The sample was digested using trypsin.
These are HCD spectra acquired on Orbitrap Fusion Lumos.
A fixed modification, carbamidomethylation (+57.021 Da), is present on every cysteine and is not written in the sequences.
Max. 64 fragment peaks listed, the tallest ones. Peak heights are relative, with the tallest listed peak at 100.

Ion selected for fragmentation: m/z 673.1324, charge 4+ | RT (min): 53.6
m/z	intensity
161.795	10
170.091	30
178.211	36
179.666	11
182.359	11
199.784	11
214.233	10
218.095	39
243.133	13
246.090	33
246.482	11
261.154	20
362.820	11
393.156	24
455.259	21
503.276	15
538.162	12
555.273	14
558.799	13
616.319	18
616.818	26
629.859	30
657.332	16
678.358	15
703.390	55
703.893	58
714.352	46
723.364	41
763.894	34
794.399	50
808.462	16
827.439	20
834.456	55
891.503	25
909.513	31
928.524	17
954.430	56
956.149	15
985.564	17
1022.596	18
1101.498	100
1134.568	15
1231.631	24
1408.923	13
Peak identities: {"y12^2+": 629.859, "y13^2+": 703.390, "y15^2+": 834.456, "b8": 808.462, "b9": 909.513, "b9^2+": 455.259, "b10": 1022.596, "b9-H2O": 891.503, "y13^2+ 13C": 703.893}
Best hit: ARPLVVGDTIYVFGNSGKLEALTIR
P(correct): 60%